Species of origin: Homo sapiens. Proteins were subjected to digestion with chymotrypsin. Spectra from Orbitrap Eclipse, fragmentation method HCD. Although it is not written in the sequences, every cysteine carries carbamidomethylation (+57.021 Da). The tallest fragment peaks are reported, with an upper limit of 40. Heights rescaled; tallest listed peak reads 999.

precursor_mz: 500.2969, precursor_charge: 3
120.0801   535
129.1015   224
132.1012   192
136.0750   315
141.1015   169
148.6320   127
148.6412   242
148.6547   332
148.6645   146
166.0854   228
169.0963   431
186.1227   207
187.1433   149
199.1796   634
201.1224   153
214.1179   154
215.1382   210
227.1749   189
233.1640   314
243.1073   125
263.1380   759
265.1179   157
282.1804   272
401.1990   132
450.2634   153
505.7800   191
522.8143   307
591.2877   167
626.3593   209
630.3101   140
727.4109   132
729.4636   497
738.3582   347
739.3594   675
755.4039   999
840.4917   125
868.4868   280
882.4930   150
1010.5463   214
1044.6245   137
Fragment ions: 166.0854 y1 +F, 729.4636 y6, 1044.6245 y9 +PAF, 522.8143 y9(2+), 243.1073 b3 +GAN, 120.0801 imm F
Potential peptides:
1) GANVLPAFPPKKLF, 90%
Mods: none
Calculated monoisotopic mass: 1497.8708 Da
Error: -1.3 ppm
Bond coverage: 4 of 13